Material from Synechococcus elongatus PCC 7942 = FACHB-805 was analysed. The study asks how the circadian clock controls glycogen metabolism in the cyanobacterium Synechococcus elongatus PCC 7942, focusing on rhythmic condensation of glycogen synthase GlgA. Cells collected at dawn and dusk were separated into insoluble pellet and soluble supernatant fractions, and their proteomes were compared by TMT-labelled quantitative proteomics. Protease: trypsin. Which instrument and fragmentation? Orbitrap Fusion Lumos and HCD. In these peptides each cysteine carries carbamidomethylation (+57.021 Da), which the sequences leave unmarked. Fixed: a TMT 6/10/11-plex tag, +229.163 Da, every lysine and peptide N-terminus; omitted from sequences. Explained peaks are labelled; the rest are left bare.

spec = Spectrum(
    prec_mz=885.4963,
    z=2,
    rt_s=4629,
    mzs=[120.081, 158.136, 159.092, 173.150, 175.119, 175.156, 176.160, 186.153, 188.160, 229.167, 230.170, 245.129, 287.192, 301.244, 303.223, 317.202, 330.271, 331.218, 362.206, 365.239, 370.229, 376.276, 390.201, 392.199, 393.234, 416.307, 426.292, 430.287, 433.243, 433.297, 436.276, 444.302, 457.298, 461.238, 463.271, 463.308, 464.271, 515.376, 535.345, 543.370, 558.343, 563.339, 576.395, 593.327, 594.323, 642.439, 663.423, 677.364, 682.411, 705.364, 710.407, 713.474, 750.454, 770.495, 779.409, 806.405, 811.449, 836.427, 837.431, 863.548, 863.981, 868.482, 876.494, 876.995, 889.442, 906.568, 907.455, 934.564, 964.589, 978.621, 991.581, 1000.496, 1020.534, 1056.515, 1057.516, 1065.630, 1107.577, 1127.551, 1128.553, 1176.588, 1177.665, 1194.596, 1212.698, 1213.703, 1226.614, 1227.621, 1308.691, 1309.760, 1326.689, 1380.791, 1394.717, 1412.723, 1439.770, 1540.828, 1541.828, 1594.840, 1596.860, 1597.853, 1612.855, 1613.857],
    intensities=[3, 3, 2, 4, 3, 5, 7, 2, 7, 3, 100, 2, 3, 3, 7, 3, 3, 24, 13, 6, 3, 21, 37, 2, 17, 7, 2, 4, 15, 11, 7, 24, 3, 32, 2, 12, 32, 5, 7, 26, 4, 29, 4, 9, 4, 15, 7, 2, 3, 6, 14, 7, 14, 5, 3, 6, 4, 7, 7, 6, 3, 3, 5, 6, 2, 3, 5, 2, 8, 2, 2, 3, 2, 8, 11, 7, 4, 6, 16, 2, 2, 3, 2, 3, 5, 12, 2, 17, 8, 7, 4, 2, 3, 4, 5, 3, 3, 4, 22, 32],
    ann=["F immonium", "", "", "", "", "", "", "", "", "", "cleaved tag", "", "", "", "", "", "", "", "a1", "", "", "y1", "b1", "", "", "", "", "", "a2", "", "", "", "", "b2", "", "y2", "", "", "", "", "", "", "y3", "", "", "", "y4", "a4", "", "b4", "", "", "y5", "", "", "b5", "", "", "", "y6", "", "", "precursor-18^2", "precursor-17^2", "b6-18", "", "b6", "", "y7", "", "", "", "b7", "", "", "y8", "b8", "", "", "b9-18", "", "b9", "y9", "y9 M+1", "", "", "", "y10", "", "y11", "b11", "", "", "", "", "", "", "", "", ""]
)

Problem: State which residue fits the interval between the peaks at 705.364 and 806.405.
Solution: That is a gap of 101.041, so it matches threonine (T) (residue mass 101.048).

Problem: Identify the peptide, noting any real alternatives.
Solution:
#1 CAPFTTLSSLSK | 0.99

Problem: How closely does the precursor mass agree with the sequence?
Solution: Calculated m/z 885.4972 implies an error of -1.0 ppm.

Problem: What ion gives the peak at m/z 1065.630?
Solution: The annotation at m/z 1065.630 is y8, which stands for the last 8 residues (TTLSSLSK), charge 1+.

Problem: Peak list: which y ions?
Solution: y1, y2, y3, y4, y5, y6, y7, y8, y9, y10 and y11.